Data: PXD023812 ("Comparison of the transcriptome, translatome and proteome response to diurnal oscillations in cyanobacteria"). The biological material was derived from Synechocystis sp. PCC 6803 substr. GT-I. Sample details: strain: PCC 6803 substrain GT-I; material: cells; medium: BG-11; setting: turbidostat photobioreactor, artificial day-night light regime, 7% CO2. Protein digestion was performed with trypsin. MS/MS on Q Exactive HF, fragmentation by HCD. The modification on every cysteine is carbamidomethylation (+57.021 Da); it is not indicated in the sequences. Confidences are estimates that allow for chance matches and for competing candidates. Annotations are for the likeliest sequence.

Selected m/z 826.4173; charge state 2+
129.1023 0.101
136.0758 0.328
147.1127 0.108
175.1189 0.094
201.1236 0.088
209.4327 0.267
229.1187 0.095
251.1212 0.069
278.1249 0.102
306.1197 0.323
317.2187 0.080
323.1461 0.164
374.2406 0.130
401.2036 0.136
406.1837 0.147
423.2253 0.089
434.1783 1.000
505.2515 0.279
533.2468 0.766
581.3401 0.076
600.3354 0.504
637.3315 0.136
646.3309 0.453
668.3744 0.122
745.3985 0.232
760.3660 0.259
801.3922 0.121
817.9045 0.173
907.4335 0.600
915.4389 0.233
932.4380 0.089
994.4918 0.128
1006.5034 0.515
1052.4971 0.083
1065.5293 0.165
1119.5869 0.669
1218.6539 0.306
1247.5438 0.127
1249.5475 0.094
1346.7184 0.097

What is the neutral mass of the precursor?
It comes to 1650.820 Da, via (m/z − 1.00728) × 2.

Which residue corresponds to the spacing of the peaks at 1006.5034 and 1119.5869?
Spacing 113.0835 -> leucine or isoleucine (L/I), residue mass 113.0841.

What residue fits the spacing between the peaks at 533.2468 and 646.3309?
The two peaks differ by 113.0841; this matches leucine or isoleucine (L/I), residue mass 113.0841.

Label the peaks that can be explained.
y1-H2O 129.1023; y1 147.1127; a3 278.1249; b3 306.1197; y3 317.2187; internal GHQ 323.1461; y4 374.2406; a4 406.1837; b4 434.1783; a5 505.2515; b5 533.2468; y6 600.3354; b6 646.3309; b7 745.3985; y7 760.3660; precursor-NH3++ 817.9045; y8 907.4335; y9 1006.5034; b9 1052.4971; y10 1119.5869; y11 1218.6539; y12 1346.7184

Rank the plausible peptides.
* [-17.0265]-QGHQVLVFCPEGGLK (0.99)

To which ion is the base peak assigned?
The ion b4 gives the peak at m/z 434.1783; it corresponds to the first 4 residues (QGHQ), charge 1+.

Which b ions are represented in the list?
b3, b4, b5, b6, b7 and b9.

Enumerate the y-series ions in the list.
y1, y3, y4, y6, y7, y8, y9, y10, y11 and y12.

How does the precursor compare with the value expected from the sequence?
Calculation gives m/z 826.4167, hence an error of +0.7 ppm.